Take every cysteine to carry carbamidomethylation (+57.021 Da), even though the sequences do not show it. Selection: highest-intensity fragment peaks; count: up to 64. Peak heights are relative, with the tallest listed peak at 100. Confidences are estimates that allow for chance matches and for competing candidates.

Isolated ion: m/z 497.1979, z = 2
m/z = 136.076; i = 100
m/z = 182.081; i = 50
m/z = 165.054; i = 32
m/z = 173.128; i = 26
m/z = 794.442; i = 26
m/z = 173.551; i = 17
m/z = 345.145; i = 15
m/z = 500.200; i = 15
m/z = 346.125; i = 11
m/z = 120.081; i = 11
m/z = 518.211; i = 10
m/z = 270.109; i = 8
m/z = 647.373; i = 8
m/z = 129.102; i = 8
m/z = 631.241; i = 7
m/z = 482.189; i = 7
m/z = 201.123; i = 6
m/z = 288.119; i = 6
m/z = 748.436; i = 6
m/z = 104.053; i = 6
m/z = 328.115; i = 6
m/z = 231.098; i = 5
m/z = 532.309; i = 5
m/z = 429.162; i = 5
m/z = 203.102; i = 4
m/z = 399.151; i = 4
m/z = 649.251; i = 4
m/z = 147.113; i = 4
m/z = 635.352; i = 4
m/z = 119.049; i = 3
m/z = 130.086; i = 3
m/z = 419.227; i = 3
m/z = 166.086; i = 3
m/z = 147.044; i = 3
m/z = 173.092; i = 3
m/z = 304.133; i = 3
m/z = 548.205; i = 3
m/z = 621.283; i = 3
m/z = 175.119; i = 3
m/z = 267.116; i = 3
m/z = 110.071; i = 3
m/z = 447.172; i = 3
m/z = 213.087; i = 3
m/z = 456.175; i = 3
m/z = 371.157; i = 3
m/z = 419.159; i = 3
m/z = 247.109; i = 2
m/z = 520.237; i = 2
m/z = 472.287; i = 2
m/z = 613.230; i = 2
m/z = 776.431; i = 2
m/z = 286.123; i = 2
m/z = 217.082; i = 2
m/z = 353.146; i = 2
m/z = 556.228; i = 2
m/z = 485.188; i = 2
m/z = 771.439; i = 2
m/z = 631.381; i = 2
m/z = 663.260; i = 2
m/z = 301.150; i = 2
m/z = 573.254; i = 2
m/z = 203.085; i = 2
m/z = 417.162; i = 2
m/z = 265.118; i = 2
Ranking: {"TEDTAMYY": 0.99}
PTMs: none | Molecular formula: C43H60N8O17S | Mass error: +1.5 ppm | Cleavages seen: 6 of 7 | Neutral mass: 992.381 Da | Peptide ends: one end was not made by the enzyme | Stretches of unproven order: T1-E2
Annotation: 182.081 [y1] | 345.145 [y2] | 231.098 [b2] | 346.125 [b3] | 447.172 [b4] | 518.211 [b5] | 649.251 [b6] | 213.087 [b2-H2O] | 328.115 [b3-H2O] | 429.162 [b4-H2O] | 500.200 [b5-H2O] | 631.241 [b6-H2O] | 203.102 [a2] | 173.092 [internal-TA] | 203.085 [internal-AM] | 217.082 [internal-DT] | 270.109 [internal-DTA-H2O] | 286.123 [internal-TAM-H2O] | 288.119 [internal-DTA] | 304.133 [internal-TAM] | 417.162 [internal-EDTA] | 419.159 [internal-DTAM] | 104.053 [imm. M] | 136.076 [imm. Y]

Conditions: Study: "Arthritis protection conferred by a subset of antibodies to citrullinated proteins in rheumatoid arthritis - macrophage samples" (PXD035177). Sample: Mus musculus. enzyme=trypsin. Which instrument and fragmentation? Orbitrap Fusion Lumos and HCD.